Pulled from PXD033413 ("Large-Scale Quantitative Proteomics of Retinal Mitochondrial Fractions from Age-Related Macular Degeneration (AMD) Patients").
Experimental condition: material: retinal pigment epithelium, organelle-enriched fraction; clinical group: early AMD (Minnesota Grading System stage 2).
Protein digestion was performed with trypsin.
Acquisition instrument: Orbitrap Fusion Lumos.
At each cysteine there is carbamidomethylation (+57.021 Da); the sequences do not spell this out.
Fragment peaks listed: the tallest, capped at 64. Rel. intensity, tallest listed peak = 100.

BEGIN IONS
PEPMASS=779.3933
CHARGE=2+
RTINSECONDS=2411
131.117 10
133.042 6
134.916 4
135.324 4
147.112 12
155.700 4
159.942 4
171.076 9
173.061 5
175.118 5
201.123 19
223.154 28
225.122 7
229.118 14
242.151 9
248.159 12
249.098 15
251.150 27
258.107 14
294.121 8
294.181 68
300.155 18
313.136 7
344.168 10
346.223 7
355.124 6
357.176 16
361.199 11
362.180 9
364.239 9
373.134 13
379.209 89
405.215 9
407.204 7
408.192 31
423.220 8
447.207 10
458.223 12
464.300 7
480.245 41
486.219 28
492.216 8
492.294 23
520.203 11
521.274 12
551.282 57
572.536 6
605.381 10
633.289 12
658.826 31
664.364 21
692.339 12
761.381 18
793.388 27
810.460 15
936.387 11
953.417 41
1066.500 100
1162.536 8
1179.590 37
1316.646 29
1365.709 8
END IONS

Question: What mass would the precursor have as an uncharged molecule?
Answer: From (m/z − 1.00728) × 2 we get 1556.772 Da.

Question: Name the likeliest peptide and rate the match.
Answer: IQHILCTGNLCTK, 99%

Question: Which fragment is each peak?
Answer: y1 = 147.112, y2 = 248.159, y3 = 408.192, y4 = 521.274, y6 = 692.339, y7 = 793.388, y8 = 953.417, y9 = 1066.500, y10 = 1179.590, y11 = 1316.646, y11++ = 658.826, b2 = 242.151, b3 = 379.209, b4 = 492.294, b5 = 605.381, y8-NH3 = 936.387, b2-NH3 = 225.122, b3-H2O = 361.199, b3-NH3 = 362.180, a4 = 464.300, internal-HI-CO = 223.154, internal-HI = 251.150, imm C(cam) = 133.042

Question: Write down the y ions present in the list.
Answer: y1, y2, y3, y4, y6, y7, y8, y9, y10 and y11.

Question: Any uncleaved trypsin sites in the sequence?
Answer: No missed sites.

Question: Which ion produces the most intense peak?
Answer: m/z: 1066.500 | Ion: y9 | Description: the last 9 residues (LCTGNLCTK), charge 1+